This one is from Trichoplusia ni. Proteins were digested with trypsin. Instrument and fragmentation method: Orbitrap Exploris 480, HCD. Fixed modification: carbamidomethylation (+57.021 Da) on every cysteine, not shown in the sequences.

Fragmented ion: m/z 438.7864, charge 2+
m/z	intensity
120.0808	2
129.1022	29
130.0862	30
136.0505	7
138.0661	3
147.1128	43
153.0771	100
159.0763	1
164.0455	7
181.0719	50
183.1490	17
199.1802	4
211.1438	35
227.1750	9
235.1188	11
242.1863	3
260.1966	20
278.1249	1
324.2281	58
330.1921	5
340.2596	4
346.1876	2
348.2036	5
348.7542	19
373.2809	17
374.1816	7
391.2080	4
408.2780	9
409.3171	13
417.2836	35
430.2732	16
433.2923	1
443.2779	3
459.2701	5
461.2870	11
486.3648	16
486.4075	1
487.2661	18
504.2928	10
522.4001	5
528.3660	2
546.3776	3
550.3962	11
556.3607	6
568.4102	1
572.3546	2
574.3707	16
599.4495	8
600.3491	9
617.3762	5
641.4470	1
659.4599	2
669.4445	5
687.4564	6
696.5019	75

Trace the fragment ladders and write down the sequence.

Precursor: m/z 438.7864; charge: 2+; neutral mass: 875.558 Da.

Starting from water plus a proton (19.018), the y series reads from the C-terminus:
y1 147.1128: +128.0950 = K
y2 260.1966: +113.0838 = L/I
y3 373.2809: +113.0843 = L/I
y4 486.3648: +113.0839 = L/I
y5 599.4495: +113.0847 = L/I
y6 696.5019: +97.0524 = P
From: last y ion; to: whole peptide (MH+); difference: 180.06 = H with the terminal +43.01

For the b series, read from the N-terminus and start from a proton (1.007):
b1 181.0719: +180.0646 = H with the terminal +43.01
b2 278.1249: +97.0530 = P
b3 391.2080: +113.0831 = L/I
b4 504.2928: +113.0848 = L/I
b5 617.3762: +113.0834 = L/I
From the end of the b ladder to the whole peptide (MH+, less water): 241.18 = tentatively K + L/I, order unknown

[Carbamyl]-HPIIILK is the matched peptide, and its calculated mass is 875.559 Da. The steps do not tell L from I, so the letters chosen there are not shown by the ladders.

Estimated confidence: 0.90
Annotated peaks: y1-H2O+ = 129.1022 | y1-NH3+ = 130.0862 | y1+ = 147.1128 | a1+ = 153.0771 | b1+ = 181.0719 | int. PI-CO = 183.1490 | int. II-CO = 199.1802 | int. PI = 211.1438 | int. II = 227.1750 | y2-H2O+ = 242.1863 | y2+ = 260.1966 | b2+ = 278.1249 | int. PII = 324.2281 | int. III = 340.2596 | y6++ = 348.7542 | y3+ = 373.2809 | b3+ = 391.2080 | p-NH3++ = 430.2732 | y4+ = 486.3648 | b4+ = 504.2928 | int. PIIIL = 550.3962 | y5+ = 599.4495 | b5+ = 617.3762 | y6+ = 696.5019